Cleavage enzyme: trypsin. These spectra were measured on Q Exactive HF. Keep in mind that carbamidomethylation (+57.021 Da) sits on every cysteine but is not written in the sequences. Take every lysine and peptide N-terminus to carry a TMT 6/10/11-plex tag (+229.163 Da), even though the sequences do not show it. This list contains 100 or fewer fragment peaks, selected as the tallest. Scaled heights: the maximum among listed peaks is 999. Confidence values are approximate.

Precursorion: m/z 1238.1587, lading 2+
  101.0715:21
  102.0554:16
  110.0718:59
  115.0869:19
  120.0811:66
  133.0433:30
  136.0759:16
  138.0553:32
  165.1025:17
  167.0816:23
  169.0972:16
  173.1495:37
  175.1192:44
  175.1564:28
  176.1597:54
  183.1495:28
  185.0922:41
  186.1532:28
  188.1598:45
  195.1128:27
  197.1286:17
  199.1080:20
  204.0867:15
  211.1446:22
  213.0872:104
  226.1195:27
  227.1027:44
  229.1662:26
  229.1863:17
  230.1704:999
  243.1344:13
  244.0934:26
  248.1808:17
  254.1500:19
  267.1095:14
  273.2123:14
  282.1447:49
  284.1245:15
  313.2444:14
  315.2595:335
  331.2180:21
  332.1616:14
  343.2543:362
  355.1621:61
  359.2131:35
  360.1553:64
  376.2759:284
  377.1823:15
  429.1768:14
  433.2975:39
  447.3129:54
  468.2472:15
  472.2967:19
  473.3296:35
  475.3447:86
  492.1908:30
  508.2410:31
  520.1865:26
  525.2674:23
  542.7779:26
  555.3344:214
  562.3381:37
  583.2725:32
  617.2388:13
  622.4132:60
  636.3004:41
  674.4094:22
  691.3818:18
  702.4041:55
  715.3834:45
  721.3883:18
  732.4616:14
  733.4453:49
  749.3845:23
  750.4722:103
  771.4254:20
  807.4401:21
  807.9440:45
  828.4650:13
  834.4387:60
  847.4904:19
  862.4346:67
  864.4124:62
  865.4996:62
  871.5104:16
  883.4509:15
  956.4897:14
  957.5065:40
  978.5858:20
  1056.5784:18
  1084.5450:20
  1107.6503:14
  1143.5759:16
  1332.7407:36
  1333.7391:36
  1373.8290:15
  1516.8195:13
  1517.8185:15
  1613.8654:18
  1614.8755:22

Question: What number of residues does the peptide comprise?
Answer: 17 residues.

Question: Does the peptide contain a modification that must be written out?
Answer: No modification to report.

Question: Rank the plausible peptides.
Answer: IPDFCPPSPEQIDQFVK
Match confidence: high
Could also be: none

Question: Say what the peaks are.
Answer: {"y1+ +K": 376.2759, "y2+ +V": 475.3447, "y3+ +F": 622.4132, "y4+ +Q": 750.4722, "y5+ +D": 865.4996, "y6+ +I": 978.5858, "y9+ +PEQ": 1332.7407, "y11+ +PS": 1516.8195, "y12+ +P": 1613.8654, "y12++": 807.4401, "b1+ +I": 343.2543, "b3+ +PD": 555.3344, "b4+ +F": 702.4041, "b5+ +C": 862.4346, "b8+ +PPS": 1143.5759, "y4-H2O+": 732.4616, "y4-NH3+": 733.4453, "y5-H2O+": 847.4904, "a1+": 315.2595, "a4+": 674.4094, "a5+": 834.4387, "PPS internal": 282.1447, "PEQ internal": 355.1621, "PDF internal": 360.1553, "PEQI internal": 468.2472, "PPSPE internal": 508.2410, "PDFC internal": 520.1865, "PEQID internal": 583.2725, "PDFCP internal": 617.2388, "PPSPEQ internal": 636.3004, "imm. Q": 101.0715, "imm. E": 102.0554, "imm. F": 120.0811, "imm. C(cam)": 133.0433, "cleaved tag": 230.1704, "y9+ 13C": 1333.7391, "y11+ 13C": 1517.8185, "y12+ 13C": 1614.8755}

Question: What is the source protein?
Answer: Dual specificity protein phosphatase 23 (Dusp23, Q6NT99), residues 63 to 79.